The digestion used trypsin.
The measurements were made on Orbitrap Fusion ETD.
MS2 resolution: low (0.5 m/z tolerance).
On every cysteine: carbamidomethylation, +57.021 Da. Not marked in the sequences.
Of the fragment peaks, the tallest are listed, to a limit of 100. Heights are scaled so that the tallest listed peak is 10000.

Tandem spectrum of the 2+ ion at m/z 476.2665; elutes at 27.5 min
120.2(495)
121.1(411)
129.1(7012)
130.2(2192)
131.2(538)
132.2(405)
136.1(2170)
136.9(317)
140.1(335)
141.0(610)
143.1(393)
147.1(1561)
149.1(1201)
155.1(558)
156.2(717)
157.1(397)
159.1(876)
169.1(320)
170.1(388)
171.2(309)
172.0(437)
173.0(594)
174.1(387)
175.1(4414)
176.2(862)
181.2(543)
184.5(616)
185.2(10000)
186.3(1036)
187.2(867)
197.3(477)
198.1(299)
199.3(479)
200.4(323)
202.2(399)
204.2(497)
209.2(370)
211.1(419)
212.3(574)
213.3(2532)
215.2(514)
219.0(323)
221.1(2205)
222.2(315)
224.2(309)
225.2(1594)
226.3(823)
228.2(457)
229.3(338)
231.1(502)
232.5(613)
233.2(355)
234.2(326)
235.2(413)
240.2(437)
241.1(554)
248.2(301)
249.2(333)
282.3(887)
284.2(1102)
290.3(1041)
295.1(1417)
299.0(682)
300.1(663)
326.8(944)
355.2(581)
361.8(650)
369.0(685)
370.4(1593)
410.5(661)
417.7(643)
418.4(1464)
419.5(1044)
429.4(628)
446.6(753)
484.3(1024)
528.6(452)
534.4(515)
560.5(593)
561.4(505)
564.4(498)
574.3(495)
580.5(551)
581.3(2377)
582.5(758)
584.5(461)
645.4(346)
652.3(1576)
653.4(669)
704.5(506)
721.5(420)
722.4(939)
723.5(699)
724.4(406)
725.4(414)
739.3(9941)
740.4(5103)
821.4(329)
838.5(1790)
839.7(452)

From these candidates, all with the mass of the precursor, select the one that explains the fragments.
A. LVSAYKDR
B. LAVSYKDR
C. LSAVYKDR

Option A, LVSAYKDR. Number of matched b and y ions: 13 for A, 9 for B and 7 for C.

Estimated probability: 0.99
Fragment ions:
136.1: imm(Y)
175.1: y1
185.2: a2
213.3: b2
282.3: b3-H2O
290.3: y2
326.8: y5²⁺
370.4: y6²⁺
418.4: y3
534.4: b5
581.3: y4
582.5: y4 M+1
645.4: b6-NH3
652.3: y5
653.4: y5 M+1
722.4: y6-NH3
739.3: y6
740.4: y6 M+1
838.5: y7